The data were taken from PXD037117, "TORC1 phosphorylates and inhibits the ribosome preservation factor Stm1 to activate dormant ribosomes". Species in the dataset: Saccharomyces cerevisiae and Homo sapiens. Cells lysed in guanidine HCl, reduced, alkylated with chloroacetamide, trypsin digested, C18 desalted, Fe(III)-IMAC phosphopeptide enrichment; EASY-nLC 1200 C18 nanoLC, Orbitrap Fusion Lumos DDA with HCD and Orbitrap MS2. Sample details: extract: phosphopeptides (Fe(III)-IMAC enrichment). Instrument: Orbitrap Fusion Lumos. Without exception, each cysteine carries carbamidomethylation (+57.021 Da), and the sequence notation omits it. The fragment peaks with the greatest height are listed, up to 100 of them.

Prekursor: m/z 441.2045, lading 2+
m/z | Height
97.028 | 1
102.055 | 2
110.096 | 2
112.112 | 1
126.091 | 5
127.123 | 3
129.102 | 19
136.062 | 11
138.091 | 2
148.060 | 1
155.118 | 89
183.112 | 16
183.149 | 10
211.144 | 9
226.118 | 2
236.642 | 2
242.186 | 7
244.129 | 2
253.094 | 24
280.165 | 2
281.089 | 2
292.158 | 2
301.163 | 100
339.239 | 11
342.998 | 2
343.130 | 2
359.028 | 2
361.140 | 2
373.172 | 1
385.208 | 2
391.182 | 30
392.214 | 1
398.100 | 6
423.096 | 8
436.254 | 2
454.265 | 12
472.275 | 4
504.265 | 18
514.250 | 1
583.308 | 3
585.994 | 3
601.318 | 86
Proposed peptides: {"S(ph)IPLEDK": "98%"}
Theoretical neutral mass: 880.3943 Da
Precursor mass error: +0.1 ppm
Backbone bonds with an ion: 3 of 6
Stretches of unproven order: S1-I2, E5-K7
What each peak is: y3 391.182 | y4 504.265 | y5 601.318 | y5++ 301.163 | b2 281.089 | y1-H2O 129.102 | y2-H2O 244.129 | y3-H2O 373.172 | y5-H2O 583.308 | y5-H2O++ 292.158 | b2-H3PO4 183.112 | b3-H3PO4 280.165 | a2 253.094 | p-H3PO4++ 392.214 | internal IP-CO 183.149 | internal IP 211.144 | imm(E) 102.055